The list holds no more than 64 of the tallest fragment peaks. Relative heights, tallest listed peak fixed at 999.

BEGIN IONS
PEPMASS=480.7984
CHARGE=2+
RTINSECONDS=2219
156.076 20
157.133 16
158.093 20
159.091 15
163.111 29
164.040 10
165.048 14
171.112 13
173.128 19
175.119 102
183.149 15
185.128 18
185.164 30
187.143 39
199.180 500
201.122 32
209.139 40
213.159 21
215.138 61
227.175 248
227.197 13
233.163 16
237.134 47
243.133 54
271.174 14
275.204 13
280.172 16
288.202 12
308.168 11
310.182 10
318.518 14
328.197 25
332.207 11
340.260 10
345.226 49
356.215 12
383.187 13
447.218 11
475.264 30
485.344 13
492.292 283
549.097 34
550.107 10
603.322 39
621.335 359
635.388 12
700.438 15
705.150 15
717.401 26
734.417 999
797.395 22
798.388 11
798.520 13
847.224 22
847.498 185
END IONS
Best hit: ILLEFGLR (50%); alternatively LLLEFGLR (50%)
I/L variants: identical fragment masses.
Observed mass: 959.582 Da
Peak assignments under the best match:
y1-NH3 158.09
int GL 171.11
y1 175.12
a2 199.18
int LE-CO 215.14
b2 227.18
int LE 243.13
y2-NH3 271.17
y2 288.20
y3-NH3 328.20
b3 340.26
y3 345.23
int LLE 356.22
y4-NH3 475.26
y4 492.29
y5-H2O 603.32
y5 621.34
y6 734.42
y7 847.50

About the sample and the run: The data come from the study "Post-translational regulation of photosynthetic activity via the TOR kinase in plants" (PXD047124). Taxonomy: Nicotiana benthamiana. Sample details: material: leaf; treatment: AZD-8055 (TOR inhibitor); dose: 10 µM. Digestion enzyme: trypsin. Instrument = Q Exactive; fragmentation = HCD.